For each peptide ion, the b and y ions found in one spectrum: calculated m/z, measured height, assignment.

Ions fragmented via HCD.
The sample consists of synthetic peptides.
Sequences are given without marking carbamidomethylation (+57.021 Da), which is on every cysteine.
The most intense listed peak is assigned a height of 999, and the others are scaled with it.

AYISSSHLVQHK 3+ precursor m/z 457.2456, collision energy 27
568.315; 999 = y10++
511.773; 739 = y9++
235.108; 260 = b2+
468.257; 140 = y8++
649.846; 100 = y11++
624.383; 80 = y5+
284.172; 70 = y2+
511.299; 70 = y4+
147.113; 60 = y1+
381.224; 60 = y6++
424.741; 60 = y7++
412.230; 40 = y3+
761.442; 40 = y6+
935.506; 40 = y8+
1022.538; 40 = y9+
848.474; 30 = y7+
348.192; 10 = b3+

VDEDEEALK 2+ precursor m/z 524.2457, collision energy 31
948.416; 999 = y8+
833.389; 649 = y7+
215.103; 440 = b2+
147.113; 350 = y1+
704.346; 220 = y6+
260.197; 180 = y2+
589.319; 160 = y5+
331.234; 150 = y3+
460.277; 50 = y4+

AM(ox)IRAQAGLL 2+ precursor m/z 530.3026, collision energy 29
815.419; 999 = b8+
132.102; 410 = y1+
408.213; 400 = b8++
928.503; 360 = b9+
245.186; 250 = y2+
687.361; 160 = b6+
219.080; 150 = b2+
758.398; 150 = b7+
379.703; 100 = b7++
841.525; 100 = y8+
464.755; 90 = b9++
344.184; 70 = b6++
332.164; 50 = b3+
728.441; 50 = y7+
302.207; 40 = y3+
488.265; 40 = b4+
373.245; 30 = y4+
559.302; 30 = b5+

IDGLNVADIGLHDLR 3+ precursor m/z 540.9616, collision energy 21
696.883; 999 = y13++
754.397; 847 = y14++
611.831; 593 = y11++
612.335; 373 = b6+
505.275; 356 = y9++
229.118; 305 = b2+
554.809; 169 = y10++
412.243; 152 = y7++
540.289; 136 = y4+
288.203; 119 = y2+
286.140; 102 = b3+
668.373; 85 = y12++
399.224; 51 = b4+
667.341; 51 = b13++
710.394; 51 = y6+
1009.543; 51 = y9+
469.756; 34 = y8++
513.267; 34 = b5+
798.399; 34 = b8+
938.505; 34 = y8+
355.701; 17 = y6++

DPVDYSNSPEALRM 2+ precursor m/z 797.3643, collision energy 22
427.182; 999 = b4+
1004.483; 979 = y9+
716.376; 929 = y6+
1282.573; 919 = y11+
312.155; 799 = b3+
590.246; 709 = b5+
306.159; 569 = y2+
1167.546; 569 = y10+
803.408; 549 = y7+
722.839; 490 = b13++
917.451; 470 = y8+
878.353; 440 = b8+
677.278; 340 = b6+
213.087; 330 = b2+
739.851; 300 = y13++
419.243; 200 = y3+
490.281; 200 = y4+
791.321; 180 = b7+
1288.569; 150 = b12+
691.324; 120 = y12++
1381.642; 110 = y12+
584.277; 70 = y10++
1175.485; 70 = b11+
1104.448; 60 = b10+
619.323; 50 = y5+
641.790; 20 = y11++

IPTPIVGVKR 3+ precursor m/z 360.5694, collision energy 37
558.372; 999 = y5+
459.304; 629 = y4+
768.509; 470 = y7+
175.119; 400 = y1+
671.456; 380 = y6+
211.144; 320 = b2+
384.758; 160 = y7++
303.214; 100 = y2+
279.690; 60 = y5++
312.192; 50 = b3+
402.282; 50 = y3+
409.245; 50 = b4+
230.156; 40 = y4++
336.232; 40 = y6++
869.557; 40 = y8+
435.282; 20 = y8++

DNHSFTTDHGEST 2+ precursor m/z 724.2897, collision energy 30
621.245; 999 = b11++
367.136; 839 = b3+
1081.443; 739 = y10+
609.755; 669 = y11++
556.723; 559 = b10++
664.761; 490 = b12++
994.411; 440 = y9+
454.168; 410 = b4+
530.221; 400 = y5+
528.213; 370 = b9++
847.343; 350 = y8+
918.359; 320 = b8+
746.295; 280 = y7+
207.098; 260 = y2+
601.237; 260 = b5+
666.776; 250 = y12++
645.247; 130 = y6+
702.284; 120 = b6+
541.225; 100 = y10++
497.709; 90 = y9++
803.332; 90 = b7+
1055.418; 90 = b9+
120.066; 50 = y1+
230.077; 50 = b2+
1218.502; 50 = y11+

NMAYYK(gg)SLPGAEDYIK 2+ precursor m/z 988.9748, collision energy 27
892.441; 999 = y8+
1092.557; 480 = y10+
317.128; 360 = b3+
246.091; 280 = b2+
1334.695; 240 = y11+
1497.758; 200 = y12+
1005.525; 190 = y9+
480.191; 150 = b4+
1085.508; 130 = b8+
830.914; 120 = y13++
931.953; 120 = y15++
866.433; 110 = y14++
885.392; 100 = b6+
1660.822; 100 = y13+
749.383; 70 = y12++
643.254; 60 = b5+
147.113; 50 = y1+
538.287; 50 = y4+
795.388; 50 = y7+
260.197; 40 = y2+
667.330; 40 = y5+
667.851; 40 = y11++
972.424; 40 = b7+
423.260; 30 = y3+
738.367; 20 = y6+

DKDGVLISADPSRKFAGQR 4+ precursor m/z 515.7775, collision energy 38
523.796; 999 = y9++
660.344; 549 = y12++
175.119; 170 = y1+
628.330; 150 = b6+
716.886; 110 = y13++
581.310; 80 = y10++
616.828; 70 = y11++
244.129; 60 = b2+
349.533; 60 = y9+++
629.330; 50 = b18+++
359.156; 40 = b3+
578.305; 40 = y5+
706.399; 40 = y6+
431.236; 30 = y4+
475.270; 30 = y8++
773.428; 30 = y14++
360.199; 20 = y3+
431.754; 10 = y7++

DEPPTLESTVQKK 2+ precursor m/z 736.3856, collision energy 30
614.351; 999 = y11++
1130.642; 100 = y10+
565.824; 60 = y10++
245.077; 50 = b2+
819.457; 30 = y7+
1227.694; 30 = y11+
147.113; 20 = y1+
275.208; 20 = y2+
690.414; 20 = y6+
932.541; 20 = y8+
1033.589; 20 = y9+
342.130; 10 = b3+